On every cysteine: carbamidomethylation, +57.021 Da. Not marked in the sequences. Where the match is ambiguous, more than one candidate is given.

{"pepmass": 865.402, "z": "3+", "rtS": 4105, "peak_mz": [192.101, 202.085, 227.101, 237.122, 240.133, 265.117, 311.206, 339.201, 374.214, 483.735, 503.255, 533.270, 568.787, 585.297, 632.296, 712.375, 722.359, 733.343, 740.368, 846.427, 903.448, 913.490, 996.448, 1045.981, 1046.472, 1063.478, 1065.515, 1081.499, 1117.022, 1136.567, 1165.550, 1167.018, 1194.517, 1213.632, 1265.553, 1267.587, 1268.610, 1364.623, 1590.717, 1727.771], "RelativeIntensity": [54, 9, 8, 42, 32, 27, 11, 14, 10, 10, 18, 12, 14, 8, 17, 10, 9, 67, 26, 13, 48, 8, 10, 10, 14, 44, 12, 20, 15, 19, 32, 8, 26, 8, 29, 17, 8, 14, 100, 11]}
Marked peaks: y14 at 1590.717, y6 at 733.343, y8 at 903.448, y9 at 1063.478, a2 at 237.122, y21(2+) at 1165.550, internal PAA at 240.133, y11 at 1265.553, b2 at 265.117, y10 at 1194.517, y19(2+) at 1081.499, y4 at 503.255, y5 at 632.296, y20(2+) at 1117.022, y12 at 1364.623, b19(2+) at 1046.472, internal PAAV at 339.201, y7 at 846.427, y15 at 1727.771, y17(2+) at 996.448, y18(2+) at 1045.981, y3 at 374.214, internal PE at 227.101, b6-18 at 585.297
Candidate peptides: {"YTPAAVYTHPEVAMCGITEEQAR": "99%"}
Mods: only the fixed ones | Chemical formula: C112H172N30O37S2 | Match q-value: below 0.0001 | Protein's organism: Streptococcus mutans | Neutral mass: 2593.184 Da | Stretches of unproven order: Y1-T2, Y7-T8, P10-E11, Q21-R23

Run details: Organism: Streptococcus mutans serotype C. Bligh and Dyer protein extraction, trypsin/Lys-C digestion, nanoLC on C18 with a 260 min gradient, Q Exactive HF Orbitrap, label-free, data-dependent acquisition. The sample: material: cytoplasmic membrane; medium: Terleckyj defined medium; genotype: wild type. The proteins were cleaved with trypsin. The measurements were made on Q Exactive HF.